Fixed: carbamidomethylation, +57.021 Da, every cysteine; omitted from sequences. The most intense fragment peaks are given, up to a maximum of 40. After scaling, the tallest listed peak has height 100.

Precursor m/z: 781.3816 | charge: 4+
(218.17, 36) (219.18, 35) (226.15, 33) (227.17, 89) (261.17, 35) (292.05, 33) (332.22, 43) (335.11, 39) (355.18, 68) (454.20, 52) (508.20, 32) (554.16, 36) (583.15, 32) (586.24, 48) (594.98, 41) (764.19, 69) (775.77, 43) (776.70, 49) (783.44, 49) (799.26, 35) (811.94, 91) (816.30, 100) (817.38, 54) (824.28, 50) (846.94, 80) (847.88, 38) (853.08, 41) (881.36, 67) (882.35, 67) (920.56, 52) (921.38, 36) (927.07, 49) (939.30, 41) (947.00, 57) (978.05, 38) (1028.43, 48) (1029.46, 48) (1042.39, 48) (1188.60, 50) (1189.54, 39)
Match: KEGQTGTNPEQLFAAGYAACFGGALEHVAK
Assignment confidence: fairly high
Lower-ranked matches: n/a
Chemical formula: C137H208N38O44S | Share of listed intensity explained: 38% | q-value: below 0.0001 | Neutral mass: 3121.497 Da
Assigned peaks: 218.17 -> y(2) | 454.20 -> y(4) | 583.15 -> y(5) | 775.77 -> y(15)(2+) | 816.30 -> b(8) | 817.38 -> b(8) iso1 | 824.28 -> y(8) | 846.94 -> y(17)(2+) | 881.36 -> y(9) | 920.56 -> y(18)(2+) | 1028.43 -> y(10) | 1042.39 -> b(10) | 1188.60 -> y(11) | 1189.54 -> y(11) iso1

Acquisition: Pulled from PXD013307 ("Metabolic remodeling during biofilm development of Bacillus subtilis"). The specimen is from Bacillus subtilis subsp. subtilis NCIB 3610 = ATCC 6051 = DSM 10. Sample details: strain: NCIB 3610; material: pellicle biofilm cells; time: 28 h. Protein digestion was performed with trypsin. Fragmentation | HCD. Fragment tolerance: 0.5 m/z.